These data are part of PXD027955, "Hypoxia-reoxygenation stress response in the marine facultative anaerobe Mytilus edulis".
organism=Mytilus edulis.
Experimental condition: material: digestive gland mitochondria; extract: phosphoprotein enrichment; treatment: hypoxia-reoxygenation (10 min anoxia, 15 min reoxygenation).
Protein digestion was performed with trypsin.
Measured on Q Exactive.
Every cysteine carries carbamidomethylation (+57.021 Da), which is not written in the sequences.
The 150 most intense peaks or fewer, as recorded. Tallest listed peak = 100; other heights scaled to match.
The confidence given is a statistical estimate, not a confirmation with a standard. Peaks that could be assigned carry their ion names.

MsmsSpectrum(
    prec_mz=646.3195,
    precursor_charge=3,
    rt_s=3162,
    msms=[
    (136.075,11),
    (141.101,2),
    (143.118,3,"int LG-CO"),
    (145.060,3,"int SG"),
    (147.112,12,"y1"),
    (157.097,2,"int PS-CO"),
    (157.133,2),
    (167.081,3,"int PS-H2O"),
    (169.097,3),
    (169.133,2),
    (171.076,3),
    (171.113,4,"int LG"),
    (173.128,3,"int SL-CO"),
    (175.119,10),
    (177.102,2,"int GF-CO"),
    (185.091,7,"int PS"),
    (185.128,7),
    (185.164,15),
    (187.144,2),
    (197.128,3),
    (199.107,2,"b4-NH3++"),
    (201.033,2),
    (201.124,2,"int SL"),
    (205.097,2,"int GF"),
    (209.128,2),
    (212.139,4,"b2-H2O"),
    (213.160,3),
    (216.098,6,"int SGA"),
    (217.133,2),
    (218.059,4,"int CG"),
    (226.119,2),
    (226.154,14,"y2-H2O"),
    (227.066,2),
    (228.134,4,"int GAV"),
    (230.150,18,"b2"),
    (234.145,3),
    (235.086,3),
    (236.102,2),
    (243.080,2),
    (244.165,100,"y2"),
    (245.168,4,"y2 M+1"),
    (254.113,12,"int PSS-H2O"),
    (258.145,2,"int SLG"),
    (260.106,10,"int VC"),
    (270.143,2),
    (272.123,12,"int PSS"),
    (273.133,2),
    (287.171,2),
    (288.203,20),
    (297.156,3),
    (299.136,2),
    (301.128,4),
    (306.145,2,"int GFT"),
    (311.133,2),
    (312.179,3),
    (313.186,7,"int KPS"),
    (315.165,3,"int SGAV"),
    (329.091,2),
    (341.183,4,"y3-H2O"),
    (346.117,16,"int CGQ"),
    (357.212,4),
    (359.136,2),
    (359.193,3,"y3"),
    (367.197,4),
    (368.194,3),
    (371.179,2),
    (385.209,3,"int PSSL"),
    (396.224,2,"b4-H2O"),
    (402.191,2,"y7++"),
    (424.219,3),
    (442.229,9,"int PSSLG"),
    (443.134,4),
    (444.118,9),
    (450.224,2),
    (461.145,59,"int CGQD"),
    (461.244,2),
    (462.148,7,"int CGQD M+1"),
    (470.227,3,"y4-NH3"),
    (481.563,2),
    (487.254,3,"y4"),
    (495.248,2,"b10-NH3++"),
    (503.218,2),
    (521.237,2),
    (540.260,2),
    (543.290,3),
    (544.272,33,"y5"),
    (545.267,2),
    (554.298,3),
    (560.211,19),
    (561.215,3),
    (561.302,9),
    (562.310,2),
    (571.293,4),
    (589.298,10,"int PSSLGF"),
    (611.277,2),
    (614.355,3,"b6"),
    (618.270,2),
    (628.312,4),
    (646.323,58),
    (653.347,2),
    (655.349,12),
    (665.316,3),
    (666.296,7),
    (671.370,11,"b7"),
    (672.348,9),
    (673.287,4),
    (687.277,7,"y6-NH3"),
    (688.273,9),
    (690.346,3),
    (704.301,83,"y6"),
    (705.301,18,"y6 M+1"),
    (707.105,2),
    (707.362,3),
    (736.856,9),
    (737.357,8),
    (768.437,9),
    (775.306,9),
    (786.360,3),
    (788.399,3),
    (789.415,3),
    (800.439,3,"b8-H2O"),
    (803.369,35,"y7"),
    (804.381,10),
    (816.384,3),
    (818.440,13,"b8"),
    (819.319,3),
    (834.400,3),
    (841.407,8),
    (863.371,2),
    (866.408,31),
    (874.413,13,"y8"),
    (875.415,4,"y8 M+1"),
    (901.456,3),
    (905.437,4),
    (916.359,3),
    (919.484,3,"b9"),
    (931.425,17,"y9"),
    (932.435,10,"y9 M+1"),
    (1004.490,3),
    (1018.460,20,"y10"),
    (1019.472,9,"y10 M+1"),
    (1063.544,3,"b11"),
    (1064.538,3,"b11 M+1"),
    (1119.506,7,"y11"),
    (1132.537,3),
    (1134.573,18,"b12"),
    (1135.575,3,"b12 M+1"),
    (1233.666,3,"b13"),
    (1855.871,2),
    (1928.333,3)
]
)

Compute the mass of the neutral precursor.
Mass (neutral) 1935.937 Da, computed as (m/z − 1.00728) × 3.

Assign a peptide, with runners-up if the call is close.
TKPSSLGFTSGAVCGQDPK
ID confidence: 0.99

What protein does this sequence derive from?
Inactive rhomboid protein 2 (MEDL_40396, A0A8S3T0R8), residues 384 to 402.

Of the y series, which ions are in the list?
y1, y2, y3, y4, y5, y6, y7, y8, y9, y10 and y11.

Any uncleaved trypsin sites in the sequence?
No missed sites.

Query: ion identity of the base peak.
m/z 244.165 is y2: the last 2 residues (PK), charge 1+.